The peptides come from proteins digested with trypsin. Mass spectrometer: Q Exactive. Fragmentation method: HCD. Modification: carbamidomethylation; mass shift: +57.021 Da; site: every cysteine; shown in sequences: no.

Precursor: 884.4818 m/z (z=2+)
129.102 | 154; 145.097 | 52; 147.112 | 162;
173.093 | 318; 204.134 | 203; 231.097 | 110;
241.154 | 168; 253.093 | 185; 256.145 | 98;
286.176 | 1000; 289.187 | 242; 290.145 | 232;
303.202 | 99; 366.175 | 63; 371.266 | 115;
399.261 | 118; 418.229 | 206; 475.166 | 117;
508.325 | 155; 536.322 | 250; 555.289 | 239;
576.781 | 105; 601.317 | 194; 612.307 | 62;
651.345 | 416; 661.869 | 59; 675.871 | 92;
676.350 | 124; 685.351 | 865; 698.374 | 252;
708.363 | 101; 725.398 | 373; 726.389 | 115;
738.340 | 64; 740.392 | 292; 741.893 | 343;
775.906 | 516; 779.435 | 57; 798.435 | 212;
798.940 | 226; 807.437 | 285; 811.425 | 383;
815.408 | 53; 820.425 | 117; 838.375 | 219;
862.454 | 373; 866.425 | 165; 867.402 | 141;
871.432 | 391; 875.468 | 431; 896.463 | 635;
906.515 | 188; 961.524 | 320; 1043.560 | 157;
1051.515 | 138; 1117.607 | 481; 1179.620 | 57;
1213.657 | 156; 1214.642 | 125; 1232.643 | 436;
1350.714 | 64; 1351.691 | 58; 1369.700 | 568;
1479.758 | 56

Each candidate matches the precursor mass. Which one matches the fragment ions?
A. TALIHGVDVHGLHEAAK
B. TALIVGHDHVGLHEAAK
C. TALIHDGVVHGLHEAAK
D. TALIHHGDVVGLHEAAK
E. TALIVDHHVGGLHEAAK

Answer: C (TALIHDGVVHGLHEAAK).

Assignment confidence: 99%
Peak annotations: 129.102 = y1-H2O, 145.097 = a2, 147.112 = y1, 173.093 = b2, 253.093 = HD internal, 286.176 = b3, 289.187 = y3, 366.175 = IHD internal, 371.266 = a4, 399.261 = b4, 418.229 = y4, 508.325 = a5, 536.322 = b5, 555.289 = y5, 651.345 = b6, 675.871 = b13++, 676.350 = y13-H2O++, 685.351 = y13++, 708.363 = b7, 725.398 = y7, 740.392 = b14++, 741.893 = y14++, 775.906 = b15++, 798.435 = y15++, 798.940 = y15++ isotope, 807.437 = b8, 811.425 = b16++, 862.454 = y8, 875.468 = precursor-H2O++, 906.515 = b9, 961.524 = y9, 1043.560 = b10, 1117.607 = y11, 1213.657 = b12, 1214.642 = y12-H2O, 1232.643 = y12, 1350.714 = b13, 1351.691 = y13-H2O, 1369.700 = y13, 1479.758 = b14